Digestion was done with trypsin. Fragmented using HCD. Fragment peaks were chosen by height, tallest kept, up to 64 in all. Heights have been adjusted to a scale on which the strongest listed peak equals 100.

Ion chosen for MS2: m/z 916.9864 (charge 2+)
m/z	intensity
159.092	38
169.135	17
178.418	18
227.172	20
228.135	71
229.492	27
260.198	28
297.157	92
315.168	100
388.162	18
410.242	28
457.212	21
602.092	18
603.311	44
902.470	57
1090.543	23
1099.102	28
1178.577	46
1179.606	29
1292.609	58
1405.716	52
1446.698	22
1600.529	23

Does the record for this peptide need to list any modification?
The answer is no.

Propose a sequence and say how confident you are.
LNSIINFEWINNDLK (prob. 0.99)

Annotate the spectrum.
| m/z | ion |
|---|---|
| 260.198 | y2 |
| 603.311 | y5 |
| 902.470 | y7 |
| 1178.577 | y9 |
| 1292.609 | y10 |
| 1405.716 | y11 |
| 228.135 | b2 |
| 315.168 | b3 |
| 297.157 | b3-H2O |
| 410.242 | b4-H2O |
| 159.092 | imm W |

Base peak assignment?
The identity of the m/z 315.168 peak is b3: the first 3 residues (LNS), charge 1+.